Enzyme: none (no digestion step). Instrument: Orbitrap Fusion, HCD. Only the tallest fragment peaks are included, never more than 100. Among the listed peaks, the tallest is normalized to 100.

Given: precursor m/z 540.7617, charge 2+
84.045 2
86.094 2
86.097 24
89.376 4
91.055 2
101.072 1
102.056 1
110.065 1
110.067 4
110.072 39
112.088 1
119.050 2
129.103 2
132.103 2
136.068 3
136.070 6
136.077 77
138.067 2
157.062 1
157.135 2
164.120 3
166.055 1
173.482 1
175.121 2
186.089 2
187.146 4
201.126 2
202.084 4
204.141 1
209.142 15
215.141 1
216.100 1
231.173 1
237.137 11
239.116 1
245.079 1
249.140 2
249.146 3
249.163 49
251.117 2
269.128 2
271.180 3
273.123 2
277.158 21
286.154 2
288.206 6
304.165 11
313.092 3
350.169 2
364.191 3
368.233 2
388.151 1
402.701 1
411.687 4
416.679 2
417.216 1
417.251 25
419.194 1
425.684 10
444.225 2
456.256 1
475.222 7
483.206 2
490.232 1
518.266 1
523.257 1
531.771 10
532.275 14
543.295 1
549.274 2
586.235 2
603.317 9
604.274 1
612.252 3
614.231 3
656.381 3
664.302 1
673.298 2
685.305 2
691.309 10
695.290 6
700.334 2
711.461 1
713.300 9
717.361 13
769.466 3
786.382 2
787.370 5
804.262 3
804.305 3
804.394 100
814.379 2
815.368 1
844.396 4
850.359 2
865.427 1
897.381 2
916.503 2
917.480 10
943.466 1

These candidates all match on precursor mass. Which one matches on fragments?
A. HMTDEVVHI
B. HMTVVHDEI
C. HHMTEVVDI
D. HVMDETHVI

D = HVMDETHVI.

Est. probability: 99%
What each peak is: 84.045 (E-H2O immonium) | 86.097 (L/I immonium) | 102.056 (E immonium) | 110.072 (H immonium) | 132.103 (y1) | 209.142 (a2) | 231.173 (y2) | 237.137 (b2) | 350.169 (b3-H2O) | 368.233 (y3) | 416.679 (b7-H2O(2+)) | 425.684 (b7(2+)) | 475.222 (b8(2+)) | 483.206 (b4) | 612.252 (b5) | 685.305 (a6) | 695.290 (b6-H2O) | 713.300 (b6) | 844.396 (y7) | 850.359 (b7) | 943.466 (y8)
Probable second peptide in the scan: YLSNADERL/2 at m/z 540.77, with 277.158 (b2) | 288.206 (y2) | 364.191 (b3) | 417.251 (y3) | 532.275 (y4) | 549.274 (b5) | 603.317 (y5) | 664.302 (b6) | 717.361 (y6) | 804.394 (y7) | 917.480 (y8)